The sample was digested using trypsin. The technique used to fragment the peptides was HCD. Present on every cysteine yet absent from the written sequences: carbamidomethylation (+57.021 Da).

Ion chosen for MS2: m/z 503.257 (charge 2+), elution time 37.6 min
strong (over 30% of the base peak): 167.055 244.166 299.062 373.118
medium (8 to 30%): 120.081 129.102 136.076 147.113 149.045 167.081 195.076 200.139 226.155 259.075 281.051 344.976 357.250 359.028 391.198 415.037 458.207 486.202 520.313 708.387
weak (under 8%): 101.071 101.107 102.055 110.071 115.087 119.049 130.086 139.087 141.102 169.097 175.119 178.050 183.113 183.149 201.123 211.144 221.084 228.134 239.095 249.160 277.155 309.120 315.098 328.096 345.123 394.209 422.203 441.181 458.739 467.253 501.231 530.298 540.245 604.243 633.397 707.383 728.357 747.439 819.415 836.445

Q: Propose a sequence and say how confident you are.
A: {"[-17.0265]-QM[+15.9949]NLYIPK": "secure, 99%"}

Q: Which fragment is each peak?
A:
147.113: y1
244.166: y2
357.250: y3
520.313: y4
633.397: y5
747.439: y6
259.075: b2
373.118: b3
486.202: b4
129.102: y1-H2O
130.086: y1-NH3
226.155: y2-H2O
195.076: b2-CH4SO
309.120: b3-CH4SO
422.203: b4-CH4SO
345.123: a3
458.207: a4
391.198: internal NLY
101.071: imm(Q)
101.107: imm(K)
136.076: imm(Y)